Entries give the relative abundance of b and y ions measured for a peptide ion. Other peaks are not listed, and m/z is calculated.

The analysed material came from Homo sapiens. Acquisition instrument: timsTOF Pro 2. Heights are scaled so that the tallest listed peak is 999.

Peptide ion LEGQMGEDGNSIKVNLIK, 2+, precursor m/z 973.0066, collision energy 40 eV
> mass=243.134;height=999 (b2)
> mass=428.214;height=635 (b4)
> mass=487.324;height=945 (y4)
> mass=586.392;height=716 (y5)
> mass=745.319;height=864 (b7)
> mass=827.571;height=500 (y7)
> mass=860.345;height=149 (b8)
> mass=1200.695;height=149 (y11)
> mass=1231.526;height=419 (b12)
> mass=1517.799;height=594 (y14)

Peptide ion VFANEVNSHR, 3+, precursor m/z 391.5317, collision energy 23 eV
> mass=247.144;height=333 (b2)
> mass=312.178;height=270 (y2)
> mass=318.181;height=307 (b3)
> mass=399.210;height=396 (y3)
> mass=428.207;height=592 (y7^2)
> mass=432.224;height=380 (b4)
> mass=463.726;height=433 (y8^2)
> mass=513.253;height=999 (y4)
> mass=537.260;height=243 (y9^2)
> mass=561.267;height=211 (b5)
> mass=612.321;height=529 (y5)
> mass=741.364;height=518 (y6)
> mass=855.407;height=550 (y7)
> mass=926.444;height=206 (y8)

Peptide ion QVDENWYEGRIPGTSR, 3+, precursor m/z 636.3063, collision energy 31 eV
> mass=315.682;height=289 (y6^2)
> mass=393.733;height=255 (y7^2)
> mass=420.220;height=431 (y4)
> mass=422.243;height=460 (y8^2)
> mass=472.204;height=338 (b4)
> mass=486.765;height=534 (y9^2)
> mass=517.273;height=999 (y5)
> mass=568.296;height=637 (y10^2)
> mass=630.357;height=132 (y6)
> mass=661.336;height=759 (y11^2)
> mass=695.823;height=196 (b11^2)
> mass=718.357;height=553 (y12^2)
> mass=782.879;height=641 (y13^2)
> mass=786.458;height=250 (y7)
> mass=840.392;height=367 (y14^2)
> mass=889.926;height=166 (y15^2)

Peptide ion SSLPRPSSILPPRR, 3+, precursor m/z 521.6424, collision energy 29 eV
> mass=263.166;height=850 (y4^2)
> mass=376.250;height=800 (y6^2)
> mass=419.767;height=432 (y7^2)
> mass=428.273;height=340 (y3)
> mass=511.809;height=390 (y9^2)
> mass=519.801;height=418 (b10^2)
> mass=525.326;height=510 (y4)
> mass=541.309;height=404 (b5)
> mass=638.362;height=340 (b6)
> mass=638.386;height=503 (y11^2)
> mass=638.410;height=85 (y5)
> mass=694.904;height=617 (b13^2)
> mass=694.928;height=510 (y12^2)
> mass=725.394;height=142 (b7)
> mass=751.494;height=432 (y6)
> mass=812.426;height=439 (b8)
> mass=925.510;height=999 (b9)
> mass=1022.611;height=425 (y9)
> mass=1038.594;height=319 (b10)
> mass=1232.700;height=205 (b12)